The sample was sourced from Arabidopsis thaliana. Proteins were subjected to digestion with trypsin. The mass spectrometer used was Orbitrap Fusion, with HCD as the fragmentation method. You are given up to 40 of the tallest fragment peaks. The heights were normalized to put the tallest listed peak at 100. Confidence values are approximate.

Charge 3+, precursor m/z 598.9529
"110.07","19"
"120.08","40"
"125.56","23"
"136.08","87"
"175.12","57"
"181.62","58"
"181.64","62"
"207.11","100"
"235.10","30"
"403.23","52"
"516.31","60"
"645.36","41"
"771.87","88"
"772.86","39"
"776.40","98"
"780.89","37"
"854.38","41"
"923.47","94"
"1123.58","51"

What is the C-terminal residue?
R, arginine.

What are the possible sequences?
* AYQDGHSIFMELIDR (confidence 0.99)

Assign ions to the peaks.
175.12: y1
403.23: y3
516.31: y4
645.36: y5
776.40: y6
923.47: y7
1123.58: y9
780.89: y13²⁺
235.10: b2
771.87: y13-H2O²⁺
854.38: b8-H2O
207.11: a2
110.07: Imm-H
120.08: Imm-F
136.08: Imm-Y